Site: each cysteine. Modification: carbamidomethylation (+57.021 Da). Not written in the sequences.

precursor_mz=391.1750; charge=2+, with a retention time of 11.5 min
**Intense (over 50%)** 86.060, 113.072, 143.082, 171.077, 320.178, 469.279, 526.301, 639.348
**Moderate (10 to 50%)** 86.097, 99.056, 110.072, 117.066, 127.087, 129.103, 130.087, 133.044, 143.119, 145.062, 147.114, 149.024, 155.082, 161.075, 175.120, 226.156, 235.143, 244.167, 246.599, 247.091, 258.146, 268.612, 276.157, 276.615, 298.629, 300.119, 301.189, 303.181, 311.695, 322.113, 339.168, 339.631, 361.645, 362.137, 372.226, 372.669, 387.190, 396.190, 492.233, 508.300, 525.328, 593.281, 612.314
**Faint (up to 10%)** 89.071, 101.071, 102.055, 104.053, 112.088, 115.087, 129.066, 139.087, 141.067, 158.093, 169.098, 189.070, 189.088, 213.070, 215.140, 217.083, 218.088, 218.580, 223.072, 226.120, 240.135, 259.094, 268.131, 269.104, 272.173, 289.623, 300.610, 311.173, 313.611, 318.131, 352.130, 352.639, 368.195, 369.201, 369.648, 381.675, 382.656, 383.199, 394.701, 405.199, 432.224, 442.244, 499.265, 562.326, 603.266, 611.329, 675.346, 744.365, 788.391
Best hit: GMTSEEK (0.90)
Modified residues: none
Elemental formula: C30H52N8O14S
Mass error: +3.9 ppm
Share of listed intensity explained: 14%
Cleavages seen: 5 of 6
Protein match: Periostin (POSTN, Q15063)
Measured neutral mass: 780.335 Da
Order not shown by the fragments: G1-M2
Assigned peaks:
y1: 147.114
y2: 276.157
y3: 405.199
y4: 492.233
y5: 593.281
b2: 189.070
y1-H2O: 129.103
y1-NH3: 130.087
y2-H2O: 258.146
y3-H2O: 387.190
a2: 161.075
imm. E: 102.055
imm. M: 104.053

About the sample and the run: Biological source: Homo sapiens. Conditions of this sample: material: decellularized lung tissue. Digestion protease: trypsin. Acquisition details: instrument Orbitrap Fusion Lumos, fragmentation HCD.